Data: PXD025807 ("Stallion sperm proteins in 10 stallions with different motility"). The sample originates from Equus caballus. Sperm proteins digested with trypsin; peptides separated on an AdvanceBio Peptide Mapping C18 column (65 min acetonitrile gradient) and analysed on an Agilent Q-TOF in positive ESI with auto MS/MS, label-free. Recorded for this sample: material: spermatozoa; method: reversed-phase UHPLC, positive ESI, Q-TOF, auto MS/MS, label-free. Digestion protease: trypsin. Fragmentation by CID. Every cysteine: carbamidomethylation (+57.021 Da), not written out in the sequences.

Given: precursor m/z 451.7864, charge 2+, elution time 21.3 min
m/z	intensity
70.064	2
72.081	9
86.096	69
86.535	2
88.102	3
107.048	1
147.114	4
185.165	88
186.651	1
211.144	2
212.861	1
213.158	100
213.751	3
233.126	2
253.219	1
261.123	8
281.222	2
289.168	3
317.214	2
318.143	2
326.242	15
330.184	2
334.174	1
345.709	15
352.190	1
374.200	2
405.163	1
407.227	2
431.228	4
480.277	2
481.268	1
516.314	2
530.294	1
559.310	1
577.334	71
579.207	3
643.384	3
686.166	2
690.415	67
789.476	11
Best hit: LVIPYGLK
Confidence: confident, 99%
Molecular formula: C45H75N9O10 | Error: -6.0 ppm | Intensity explained: 93% | Cleavages seen: 7 of 7 | Source protein: Calcium-binding tyrosine phosphorylation-regulated protein (CABYR, A0A3Q2H8I8) | Protein's organism: Equus caballus | Measured neutral mass: 901.558 Da | Order not shown by the fragments: none
Matched peaks:
70.064	2	imm(P)
72.081	9	imm(V)
86.096	69	imm(L/I)
86.535	2	?
88.102	3	?
107.048	1	?
147.114	4	y1
185.165	88	a2
186.651	1	?
211.144	2	int IP
212.861	1	?
213.158	100	b2
213.751	3	?
233.126	2	int PY-CO
253.219	1	?
261.123	8	int PY
281.222	2	?
289.168	3	y5^2
317.214	2	y3
318.143	2	int PYG
326.242	15	b3
330.184	2	?
334.174	1	int YGL
345.709	15	y6^2
352.190	1	?
374.200	2	?
405.163	1	?
407.227	2	?
431.228	4	int IPYG
480.277	2	y4
481.268	1	?
516.314	2	?
530.294	1	?
559.310	1	?
577.334	71	y5
579.207	3	?
643.384	3	b6
686.166	2	?
690.415	67	y6
789.476	11	y7